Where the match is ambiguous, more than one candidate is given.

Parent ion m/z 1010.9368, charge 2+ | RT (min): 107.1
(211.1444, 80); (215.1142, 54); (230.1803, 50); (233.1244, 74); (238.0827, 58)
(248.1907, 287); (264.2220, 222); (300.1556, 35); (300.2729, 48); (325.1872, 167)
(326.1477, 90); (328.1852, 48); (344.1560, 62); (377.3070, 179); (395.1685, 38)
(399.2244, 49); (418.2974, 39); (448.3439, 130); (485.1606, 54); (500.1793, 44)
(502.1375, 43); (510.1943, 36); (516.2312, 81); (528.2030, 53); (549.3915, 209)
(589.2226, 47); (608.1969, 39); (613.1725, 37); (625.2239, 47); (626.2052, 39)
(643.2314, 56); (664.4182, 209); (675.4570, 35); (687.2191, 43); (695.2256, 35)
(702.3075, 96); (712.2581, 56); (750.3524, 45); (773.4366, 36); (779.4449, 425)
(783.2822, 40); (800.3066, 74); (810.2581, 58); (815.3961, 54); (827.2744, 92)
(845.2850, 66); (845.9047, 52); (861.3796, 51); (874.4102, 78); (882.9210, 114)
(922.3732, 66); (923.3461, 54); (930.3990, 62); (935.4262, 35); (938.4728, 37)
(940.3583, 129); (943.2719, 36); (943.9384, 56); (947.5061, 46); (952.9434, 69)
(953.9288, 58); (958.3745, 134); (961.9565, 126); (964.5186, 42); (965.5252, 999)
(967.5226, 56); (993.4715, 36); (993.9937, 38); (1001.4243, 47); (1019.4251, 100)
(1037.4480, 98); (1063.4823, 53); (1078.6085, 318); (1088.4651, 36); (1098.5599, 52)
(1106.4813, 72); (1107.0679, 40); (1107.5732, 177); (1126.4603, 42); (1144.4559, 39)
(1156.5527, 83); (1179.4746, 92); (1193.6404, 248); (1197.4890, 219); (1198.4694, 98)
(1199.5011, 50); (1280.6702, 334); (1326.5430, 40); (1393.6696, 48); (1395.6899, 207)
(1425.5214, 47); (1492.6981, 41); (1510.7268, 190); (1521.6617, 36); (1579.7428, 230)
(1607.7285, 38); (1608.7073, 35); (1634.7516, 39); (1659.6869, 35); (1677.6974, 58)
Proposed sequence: GTGQS[Phospho]DDSDIWDDTALIK[Label:2H(4)] (prob. 99%)
PTMs: phosphorylation on S5 and a SILAC label on K18; Matched intensity: 50%; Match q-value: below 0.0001; Measured neutral mass: 2019.859 Da
Peak identities:
264.2220 → y(2)+
326.1477 → b(4)-H2O+
344.1560 → b(4)+
377.3070 → y(3)+
448.3439 → y(4)+
528.2030 → b(6)-H3PO4+
549.3915 → y(5)+
643.2314 → b(7)-H3PO4+
664.4182 → y(6)+
779.4449 → y(7)+
845.2850 → b(9)-H3PO4+
882.9210 → y(16)-H3PO4++
943.2719 → b(9)+
947.5061 → y(8)-H2O+
958.3745 → b(10)-H3PO4+
961.9565 → parent-H3PO4++
965.5252 → y(8)+
1078.6085 → y(9)+
1144.4559 → b(11)-H3PO4+
1193.6404 → y(10)+
1280.6702 → y(11)+
1395.6899 → y(12)+
1510.7268 → y(13)+
1579.7428 → y(14)-H3PO4+
1659.6869 → b(16)-H3PO4+

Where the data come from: Sample species: Homo sapiens. Sample conditions: strain: Jurkat (CD22BBz CAR clone) co-incubated with NALM6; material: cells; time: 15 min co-incubation; extract: phosphopeptides (TiO2 and Fe-NTA enrichment); fraction: high pH fraction 5. Enzymatic digestion was performed using trypsin. The instrument in this experiment was Q Exactive HF-X; ions were fragmented by HCD.